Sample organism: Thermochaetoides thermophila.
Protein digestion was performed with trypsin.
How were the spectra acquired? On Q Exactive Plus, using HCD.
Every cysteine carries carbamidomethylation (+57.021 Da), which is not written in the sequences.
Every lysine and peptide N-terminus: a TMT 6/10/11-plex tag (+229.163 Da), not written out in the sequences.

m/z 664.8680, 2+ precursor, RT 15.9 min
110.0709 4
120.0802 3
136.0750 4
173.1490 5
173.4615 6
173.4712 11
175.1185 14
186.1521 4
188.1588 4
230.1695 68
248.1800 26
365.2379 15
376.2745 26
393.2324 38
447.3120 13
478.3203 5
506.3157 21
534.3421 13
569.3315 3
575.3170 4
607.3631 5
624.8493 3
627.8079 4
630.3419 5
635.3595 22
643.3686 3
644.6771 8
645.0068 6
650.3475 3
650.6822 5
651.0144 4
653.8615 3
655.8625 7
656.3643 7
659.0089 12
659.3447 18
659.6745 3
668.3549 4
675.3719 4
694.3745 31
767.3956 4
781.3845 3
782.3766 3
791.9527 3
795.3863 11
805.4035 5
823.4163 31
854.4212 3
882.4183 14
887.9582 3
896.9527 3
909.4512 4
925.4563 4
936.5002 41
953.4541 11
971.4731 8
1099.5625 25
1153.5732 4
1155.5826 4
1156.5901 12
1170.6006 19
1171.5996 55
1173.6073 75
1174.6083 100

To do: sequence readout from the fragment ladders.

For the precursor at m/z 664.8680 in charge state 2+, the neutral mass is 1327.721 Da.

y series from the C-terminal end, starting value H2O + H+ (19.018):
y1 376.2745: +357.2567 = K(+229.16)
y2 447.3120: +71.0375 = A
y3 534.3421: +87.0301 = S
y4 694.3745: +160.0324 = C(+57.02)
y5 823.4163: +129.0418 = E
y6 936.5002: +113.0839 = L/I
How far from the last y ion to MH+? 392.23 = Y with the terminal +229.16

Series: b; read from: N-terminus; start: a proton (1.007):
b1 393.2324: +392.2251 = Y with the terminal +229.16
b2 506.3157: +113.0833 = L/I
b3 635.3595: +129.0438 = E
b4 795.3863: +160.0268 = C(+57.02)
b5 882.4183: +87.0320 = S
b6 953.4541: +71.0358 = A
What is left from the last b ion to MH+ less water: 357.26 = K(+229.16)

It matches YLECSAK, which is 1327.721 Da by calculation. These steps cannot tell L from I.

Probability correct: 99%
Fragment ions: tag ion = 230.1695, y6 = 936.5002, b1 = 393.2324, y5 = 823.4163, y4 = 694.3745, y1 = 376.2745, b3 = 635.3595, b2 = 506.3157, a1 = 365.2379, b5 = 882.4183, y3 = 534.3421, y2 = 447.3120, b6 = 953.4541, b4 = 795.3863, p-H2O++ isotope = 656.3643, p-H2O++ = 655.8625, y5-H2O = 805.4035, a2 = 478.3203, a3 = 607.3631, a6 = 925.4563, Imm-Y = 136.0750, a4 = 767.3956, a5 = 854.4212